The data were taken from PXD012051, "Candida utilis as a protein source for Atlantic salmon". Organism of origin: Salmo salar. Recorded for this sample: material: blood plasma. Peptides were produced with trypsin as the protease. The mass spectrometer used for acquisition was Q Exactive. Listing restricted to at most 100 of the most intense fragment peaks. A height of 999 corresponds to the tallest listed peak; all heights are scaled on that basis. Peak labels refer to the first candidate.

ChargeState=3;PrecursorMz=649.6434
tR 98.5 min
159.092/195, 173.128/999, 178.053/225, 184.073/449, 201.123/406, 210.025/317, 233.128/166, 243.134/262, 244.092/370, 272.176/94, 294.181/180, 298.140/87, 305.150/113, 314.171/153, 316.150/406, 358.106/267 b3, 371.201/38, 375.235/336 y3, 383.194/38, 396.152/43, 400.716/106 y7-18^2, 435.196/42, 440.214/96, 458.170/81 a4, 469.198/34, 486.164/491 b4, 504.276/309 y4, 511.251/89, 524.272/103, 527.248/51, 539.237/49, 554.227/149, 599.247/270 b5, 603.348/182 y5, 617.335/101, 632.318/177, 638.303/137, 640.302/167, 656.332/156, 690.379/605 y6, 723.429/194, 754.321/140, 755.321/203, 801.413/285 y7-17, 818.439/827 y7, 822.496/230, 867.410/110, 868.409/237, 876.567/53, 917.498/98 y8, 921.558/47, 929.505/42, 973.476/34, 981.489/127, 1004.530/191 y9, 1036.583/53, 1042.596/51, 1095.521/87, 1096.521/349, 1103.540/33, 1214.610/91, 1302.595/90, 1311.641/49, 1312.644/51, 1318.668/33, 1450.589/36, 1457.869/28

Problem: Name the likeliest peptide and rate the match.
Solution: [Gln->pyro-Glu]-QMDQLESQSVQSVETVR (high)
Likely co-fragmented peptide: SIDLLDDTEFK/2 at m/z 648.32, with b2 201.12, y2 294.18, b3 316.15, y4 524.27, y6 754.32, y7 867.41, y9 1095.52